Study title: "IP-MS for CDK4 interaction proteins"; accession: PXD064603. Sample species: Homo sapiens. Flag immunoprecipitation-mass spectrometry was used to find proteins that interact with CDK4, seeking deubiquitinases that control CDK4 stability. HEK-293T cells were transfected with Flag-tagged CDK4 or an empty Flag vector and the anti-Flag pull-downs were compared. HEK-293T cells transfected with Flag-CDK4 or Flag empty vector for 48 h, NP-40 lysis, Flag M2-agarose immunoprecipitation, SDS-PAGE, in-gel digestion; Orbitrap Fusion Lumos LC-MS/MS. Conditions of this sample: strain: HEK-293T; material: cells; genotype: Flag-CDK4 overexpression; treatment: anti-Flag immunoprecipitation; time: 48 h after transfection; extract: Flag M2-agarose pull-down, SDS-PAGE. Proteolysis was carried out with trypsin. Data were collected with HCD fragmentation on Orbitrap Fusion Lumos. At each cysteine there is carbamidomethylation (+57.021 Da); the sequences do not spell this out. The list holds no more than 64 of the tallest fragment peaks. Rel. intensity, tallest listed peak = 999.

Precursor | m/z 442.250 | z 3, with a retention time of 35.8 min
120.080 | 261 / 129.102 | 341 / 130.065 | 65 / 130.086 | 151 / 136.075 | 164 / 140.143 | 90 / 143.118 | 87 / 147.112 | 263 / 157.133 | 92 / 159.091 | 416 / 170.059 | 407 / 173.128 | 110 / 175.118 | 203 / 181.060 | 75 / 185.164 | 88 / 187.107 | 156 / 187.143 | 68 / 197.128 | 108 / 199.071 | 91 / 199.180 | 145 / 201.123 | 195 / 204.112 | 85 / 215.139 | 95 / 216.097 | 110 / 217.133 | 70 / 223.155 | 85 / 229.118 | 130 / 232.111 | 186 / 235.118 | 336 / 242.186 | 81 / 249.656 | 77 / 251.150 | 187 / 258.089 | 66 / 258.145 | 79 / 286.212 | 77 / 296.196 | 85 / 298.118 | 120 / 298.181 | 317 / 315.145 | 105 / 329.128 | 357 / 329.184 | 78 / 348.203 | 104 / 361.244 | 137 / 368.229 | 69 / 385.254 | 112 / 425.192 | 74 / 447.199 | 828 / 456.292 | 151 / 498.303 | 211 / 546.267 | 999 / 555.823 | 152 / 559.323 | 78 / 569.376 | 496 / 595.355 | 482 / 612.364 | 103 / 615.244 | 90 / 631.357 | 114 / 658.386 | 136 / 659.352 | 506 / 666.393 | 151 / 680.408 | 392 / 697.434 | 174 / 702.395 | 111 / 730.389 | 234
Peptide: (+27.99)-RFDVLAPHLTK [75%]
Neutral mass: 1323.728 Da
Peaks accounted for: 120.080 = immonium F | 129.102 = y1-H2O+ | 130.086 = y1-NH3+ | 147.112 = y1+ | 249.656 = y4++ | 298.181 = y5++ | 315.145 = b2-NH3+ | 348.203 = int PHL | 361.244 = y3+ | 447.199 = b3+ | 498.303 = y4+ | 546.267 = b4+ | 595.355 = y5+ | 631.357 = a5+ | 659.352 = b5+ | 666.393 = y6+ | 702.395 = a6+ | 730.389 = b6+